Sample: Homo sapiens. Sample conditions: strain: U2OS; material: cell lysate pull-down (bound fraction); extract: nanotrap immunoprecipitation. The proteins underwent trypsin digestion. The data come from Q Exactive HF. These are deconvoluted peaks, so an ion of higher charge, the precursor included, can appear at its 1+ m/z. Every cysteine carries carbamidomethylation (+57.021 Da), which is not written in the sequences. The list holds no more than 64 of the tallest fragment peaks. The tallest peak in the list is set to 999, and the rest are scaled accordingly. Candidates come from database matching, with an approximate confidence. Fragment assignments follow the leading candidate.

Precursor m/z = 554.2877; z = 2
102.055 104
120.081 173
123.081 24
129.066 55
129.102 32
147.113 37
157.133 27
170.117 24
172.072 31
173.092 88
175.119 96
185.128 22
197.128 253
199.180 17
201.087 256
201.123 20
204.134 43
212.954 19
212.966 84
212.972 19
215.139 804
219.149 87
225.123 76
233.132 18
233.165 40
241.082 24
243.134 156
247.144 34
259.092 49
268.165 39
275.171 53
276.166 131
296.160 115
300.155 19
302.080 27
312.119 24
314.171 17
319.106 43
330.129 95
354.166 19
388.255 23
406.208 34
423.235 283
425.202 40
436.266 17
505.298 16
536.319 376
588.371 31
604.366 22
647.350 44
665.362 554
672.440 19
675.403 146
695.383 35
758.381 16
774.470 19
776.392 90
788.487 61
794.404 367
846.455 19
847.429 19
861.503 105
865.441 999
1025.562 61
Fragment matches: 175.12 is y1, 276.17 is y2, 423.24 is y3, 536.32 is y4, 665.36 is y5, 794.40 is y6, 865.44 is y7, 243.13 is b2, 314.17 is b3, 406.21 is y3-NH3, 647.35 is y5-H2O, 776.39 is y6-H2O, 847.43 is y7-H2O, 225.12 is b2-H2O, 296.16 is b3-H2O, 425.20 is b4-H2O, 102.06 is a1, 215.14 is a2, 157.13 is internal IA-CO, 173.09 is internal AE-CO, 185.13 is internal IA, 201.09 is internal AE, 241.08 is internal EE-H2O, 259.09 is internal EE, 312.12 is internal AEE-H2O, 330.13 is internal AEE, 120.08 is imm(F)
Plausible peptides:
1. EIAEELFTR (high)
Mods: none
Formula: C49H78N12O17
Calculated mass: 1106.5608 Da
Share of listed intensity explained: 76%
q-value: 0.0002
From protein: AMP deaminase 2 (AMPD2, Q01433)
Location: 71-79
Residues whose order the peaks leave open: E1-I2